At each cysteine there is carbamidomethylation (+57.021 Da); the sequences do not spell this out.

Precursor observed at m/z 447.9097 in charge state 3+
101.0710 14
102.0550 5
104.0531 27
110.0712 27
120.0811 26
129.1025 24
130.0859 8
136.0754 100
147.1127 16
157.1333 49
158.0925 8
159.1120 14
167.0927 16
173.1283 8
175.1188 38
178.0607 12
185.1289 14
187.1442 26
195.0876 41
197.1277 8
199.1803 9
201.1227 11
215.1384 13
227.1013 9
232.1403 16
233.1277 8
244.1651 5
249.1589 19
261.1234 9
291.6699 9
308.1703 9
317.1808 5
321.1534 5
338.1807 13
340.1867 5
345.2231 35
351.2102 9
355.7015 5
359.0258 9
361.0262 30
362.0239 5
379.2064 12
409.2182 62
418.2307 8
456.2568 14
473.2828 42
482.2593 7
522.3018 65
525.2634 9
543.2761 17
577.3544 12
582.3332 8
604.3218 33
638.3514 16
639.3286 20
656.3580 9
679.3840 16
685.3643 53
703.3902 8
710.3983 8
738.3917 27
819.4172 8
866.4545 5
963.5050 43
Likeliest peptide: ALGHPYVMQLGR
Match probability: 99%
Modifications: none | Error: +3.7 ppm | Bonds covered: 9 of 11 | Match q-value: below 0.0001 | Protein match: Exportin-1 (100113768, A0A7M7HDB8) | Position in protein: 691-702 | Protein's organism: Nasonia vitripennis | Observed mass: 1340.707 Da | Order not shown by the fragments: A1-L2, G3-H4
Marked peaks:
101.0710 14 immonium Q
102.0550 5 n/a
104.0531 27 immonium M
110.0712 27 immonium H
120.0811 26 n/a
129.1025 24 n/a
130.0859 8 n/a
136.0754 100 immonium Y
147.1127 16 n/a
157.1333 49 a2
158.0925 8 y1-17
159.1120 14 n/a
167.0927 16 internal GH-28
173.1283 8 n/a
175.1188 38 y1
178.0607 12 n/a
185.1289 14 b2
187.1442 26 n/a
195.0876 41 internal GH
197.1277 8 n/a
199.1803 9 n/a
201.1227 11 n/a
215.1384 13 n/a
227.1013 9 n/a
232.1403 16 y2
233.1277 8 internal PY-28
244.1651 5 n/a
249.1589 19 n/a
261.1234 9 internal PY
291.6699 9 n/a
308.1703 9 internal LGH
317.1808 5 n/a
321.1534 5 n/a
338.1807 13 n/a
340.1867 5 n/a
345.2231 35 y3
351.2102 9 n/a
355.7015 5 n/a
359.0258 9 n/a
361.0262 30 n/a
362.0239 5 n/a
379.2064 12 b4
409.2182 62 n/a
418.2307 8 n/a
456.2568 14 y4-17
473.2828 42 y4
482.2593 7 y8^2+
522.3018 65 n/a
525.2634 9 n/a
543.2761 17 n/a
577.3544 12 n/a
582.3332 8 n/a
604.3218 33 y5
638.3514 16 n/a
639.3286 20 b6
656.3580 9 n/a
679.3840 16 n/a
685.3643 53 n/a
703.3902 8 y6
710.3983 8 a7
738.3917 27 b7
819.4172 8 n/a
866.4545 5 y7
963.5050 43 y8

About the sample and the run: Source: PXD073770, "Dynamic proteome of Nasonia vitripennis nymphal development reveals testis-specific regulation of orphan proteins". Sample organism: Nasonia vitripennis. Protease for the digest: trypsin. The mass spectrometer used for acquisition was Q Exactive HF.